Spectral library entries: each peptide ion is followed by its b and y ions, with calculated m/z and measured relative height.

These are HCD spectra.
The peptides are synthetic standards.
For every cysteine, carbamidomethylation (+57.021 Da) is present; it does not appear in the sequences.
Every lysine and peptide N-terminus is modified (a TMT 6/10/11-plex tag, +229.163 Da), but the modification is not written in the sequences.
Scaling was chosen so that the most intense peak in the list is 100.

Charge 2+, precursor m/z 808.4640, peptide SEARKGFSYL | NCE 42
295.1652:10 = y2
317.2022:65 = b1
446.2448:100 = b2
517.2819:54 = b3
544.3348:18 = b6^2
585.8453:49 = y8^2
617.8691:26 = b7^2
661.3851:26 = b8^2
673.3831:90 = b4
742.9167:52 = b9^2
943.5450:37 = y6
1170.6832:43 = y8
1299.7258:32 = y9

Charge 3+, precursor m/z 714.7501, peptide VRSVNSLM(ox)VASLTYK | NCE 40
243.1735:3 = b2^2
270.1732:1 = y2^2
286.6895:3 = b3^2
329.2386:5 = b1
336.2237:1 = b4^2
376.2757:85 = y1
377.2390:1 = y4^2
393.2452:10 = b5^2
436.7612:52 = b6^2
493.3032:85 = b7^2
539.3391:74 = y2
566.8209:100 = b8^2
572.3718:3 = b3
616.3552:18 = b9^2
640.3867:90 = y3
651.8737:14 = b10^2
671.4402:3 = b4
679.3835:2 = y10^2
695.3897:7 = b11^2
753.4708:30 = y4
785.4831:8 = b5
840.5028:56 = y5
872.5151:23 = b6
911.5400:37 = y6
985.5992:29 = b7
1010.6083:12 = y7
1132.6346:10 = b8
1302.7401:1 = b10
1389.7721:1 = b11
1766.9672:1 = b14

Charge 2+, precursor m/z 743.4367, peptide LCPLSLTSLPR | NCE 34
175.1190:28 = y1
272.1717:35 = y2
343.2543:100 = b1
385.2558:6 = y3
472.2878:8 = y4
492.2979:5 = y9^2
503.2849:87 = b2
572.3132:7 = y10^2
573.3355:9 = y5
600.3377:4 = b3
686.4196:9 = y6
713.4218:18 = b4
773.4516:17 = y7
800.4538:21 = b5
886.5356:6 = y8
913.5378:12 = b6
983.5884:77 = y9
1014.5855:9 = b7
1101.6176:17 = b8
1143.6190:58 = y10
1214.7017:11 = b9
1311.7544:6 = b10

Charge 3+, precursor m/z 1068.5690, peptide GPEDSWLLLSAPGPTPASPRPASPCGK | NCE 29
287.1917:14 = b1
376.2757:7 = y1
513.2870:14 = b3
599.8318:7 = y9^2
628.3140:71 = b4
690.3806:14 = y4
715.3460:21 = b5
727.3928:14 = y12^2
826.4430:7 = y14^2
901.4253:36 = b6
903.4801:100 = y16^2
938.9987:21 = y17^2
945.5025:14 = y7
982.5147:29 = y18^2
1014.5094:50 = b7
1039.0568:14 = y19^2
1095.5988:14 = y20^2
1127.5934:36 = b8
1240.6775:29 = b9
1288.6964:14 = y23^2
1327.7096:21 = b10
1398.7467:14 = b11
1453.7783:14 = y12
1651.8788:7 = y14
1805.9530:29 = y16

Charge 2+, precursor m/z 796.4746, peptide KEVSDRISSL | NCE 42
132.1019:7 = y1
219.1339:14 = y2
306.1660:4 = y3
509.3027:74 = b5^2
575.3511:100 = y5
587.3532:26 = b6^2
587.4281:18 = b1
643.8953:4 = b7^2
687.4113:7 = b8^2
690.3781:7 = y6
716.4707:23 = b2
730.9273:18 = b9^2
777.4101:6 = y7
815.5391:6 = b3
876.4785:21 = y8
902.5712:4 = b4
1005.5211:10 = y9
1017.5981:32 = b5

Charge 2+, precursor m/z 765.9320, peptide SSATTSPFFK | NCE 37
317.2022:58 = b1
376.2757:100 = y1
404.2343:56 = b2
427.7523:1 = y5^2
475.2714:55 = b3
523.3442:57 = y2
576.3190:50 = b4
670.4125:10 = y3
677.3668:44 = b5
764.3987:62 = b6
767.4653:99 = y4
854.4974:30 = y5
861.4515:1 = b7
955.5450:15 = y6
1008.5200:16 = b8
1056.5928:14 = y7
1127.6299:12 = y8
1155.5884:8 = b9
1214.6619:8 = y9

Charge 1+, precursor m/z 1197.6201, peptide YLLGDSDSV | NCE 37
205.1183:2 = y2
393.2336:100 = b1
506.3176:65 = b2
619.4017:20 = b3
676.4232:8 = b4
791.4501:24 = b5
878.4821:2 = b6
993.5090:9 = b7
1080.5410:2 = b8

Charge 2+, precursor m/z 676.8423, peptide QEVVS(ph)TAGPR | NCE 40
175.1190:100 = y1
272.1717:13 = y2
329.1932:6 = y3
358.2288:26 = b1
487.2714:28 = b2
501.2780:9 = y5
586.3398:27 = b3
685.4082:7 = b4

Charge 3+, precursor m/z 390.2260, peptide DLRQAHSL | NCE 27
110.0706:15 = immonium H
132.1019:14 = y1
219.1339:36 = y2
307.6948:3 = b3^2
345.1971:100 = b1
356.1928:12 = y3
371.7241:5 = b4^2
407.2426:28 = b5^2
412.7405:62 = y7^2
458.2812:2 = b2
475.7721:99 = b6^2
519.2881:23 = b7^2
555.2885:2 = y5
711.3896:1 = y6
813.4780:2 = b5

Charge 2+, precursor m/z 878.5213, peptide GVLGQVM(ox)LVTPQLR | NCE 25
175.1190:41 = y1
287.1917:21 = b1
288.2030:8 = y2
386.2601:98 = b2
499.3441:100 = b3
513.3143:97 = y4
556.3656:27 = b4
614.3621:85 = y5
684.4242:46 = b5
713.4304:19 = y6
783.4926:56 = b6
826.5145:20 = y7
930.5280:16 = b7
973.5499:27 = y8
1043.6121:14 = b8
1072.6183:18 = y9
1142.6805:33 = b9
1243.7281:40 = b10
1257.6984:24 = y11
1370.7825:17 = y12

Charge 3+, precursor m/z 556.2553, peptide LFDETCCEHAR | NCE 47
175.1190:43 = y1
192.1111:7 = y3^2
246.1561:30 = y2
336.6477:2 = y5^2
343.2543:63 = b1
383.2150:32 = y3
490.3227:30 = b2
512.2576:15 = y4
605.3496:100 = b3
672.2882:16 = y5
734.3922:19 = b4
832.3188:8 = y6
835.4399:3 = b5
933.3666:2 = y7